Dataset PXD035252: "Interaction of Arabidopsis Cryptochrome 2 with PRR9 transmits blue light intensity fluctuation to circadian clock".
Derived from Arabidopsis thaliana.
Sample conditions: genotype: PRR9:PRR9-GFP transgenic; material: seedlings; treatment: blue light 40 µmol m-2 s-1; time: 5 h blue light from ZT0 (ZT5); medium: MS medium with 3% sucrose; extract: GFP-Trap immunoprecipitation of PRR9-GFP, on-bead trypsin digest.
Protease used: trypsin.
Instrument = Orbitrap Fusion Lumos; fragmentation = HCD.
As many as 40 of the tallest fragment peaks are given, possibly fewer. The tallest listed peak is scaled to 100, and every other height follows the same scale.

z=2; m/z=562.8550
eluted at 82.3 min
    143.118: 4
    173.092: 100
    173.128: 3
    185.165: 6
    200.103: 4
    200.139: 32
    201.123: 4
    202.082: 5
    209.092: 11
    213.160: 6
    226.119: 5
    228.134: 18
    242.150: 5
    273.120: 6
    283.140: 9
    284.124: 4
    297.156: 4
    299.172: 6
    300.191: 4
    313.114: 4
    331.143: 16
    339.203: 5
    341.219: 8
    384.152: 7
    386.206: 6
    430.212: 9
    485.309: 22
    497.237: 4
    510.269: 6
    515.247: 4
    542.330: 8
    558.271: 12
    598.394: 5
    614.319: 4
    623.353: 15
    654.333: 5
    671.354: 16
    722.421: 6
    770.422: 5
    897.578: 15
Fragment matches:
* 485.309 = y4
* 598.394 = y5 +L
* 897.578 = y8 +SLV
* 228.134 = b2 +(cam)-AV
* 297.156 = b3-H2O
* 200.139 = a2
* 300.191 = VSL internal
* 339.203 = LPQ internal
Best candidate: (cam)-AVSLVLPQLK [0.35]
Measured neutral mass: 1123.695 Da